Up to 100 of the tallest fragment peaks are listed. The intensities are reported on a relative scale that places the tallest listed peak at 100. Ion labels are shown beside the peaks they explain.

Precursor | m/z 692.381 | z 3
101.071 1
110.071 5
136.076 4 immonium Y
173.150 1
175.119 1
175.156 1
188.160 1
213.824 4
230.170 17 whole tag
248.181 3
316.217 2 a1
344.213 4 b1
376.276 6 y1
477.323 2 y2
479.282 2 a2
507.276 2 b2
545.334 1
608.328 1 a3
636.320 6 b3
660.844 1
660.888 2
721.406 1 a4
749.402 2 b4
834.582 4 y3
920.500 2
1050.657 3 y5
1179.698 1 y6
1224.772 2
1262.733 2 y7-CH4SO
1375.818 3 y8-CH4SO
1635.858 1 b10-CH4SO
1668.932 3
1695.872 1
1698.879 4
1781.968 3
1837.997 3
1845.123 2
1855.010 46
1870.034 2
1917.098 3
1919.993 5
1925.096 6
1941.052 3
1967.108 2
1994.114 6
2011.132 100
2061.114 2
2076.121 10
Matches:
1. [+229.1629]-NYELM[+15.9949]ESEK[+229.1629]TK[+229.1629]	0.90
Matched intensity: 22%
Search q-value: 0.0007
Protein match: Erlin-2 (ERLIN2, O94905)
Residues: 182-192
Protein's organism: Homo sapiens
Measured neutral mass: 2074.121 Da

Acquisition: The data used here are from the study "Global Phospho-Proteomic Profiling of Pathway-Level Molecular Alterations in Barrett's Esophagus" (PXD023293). The sample was taken from Homo sapiens. Experimental condition: material: esophageal biopsy; multiplexed: Barrett's esophagus, paired adjacent normal and non-Barrett's control biopsies. Peptides were produced with trypsin as the protease. The peptides were measured on Q Exactive HF-X. These are deconvoluted peaks, so an ion of higher charge, the precursor included, can appear at its 1+ m/z.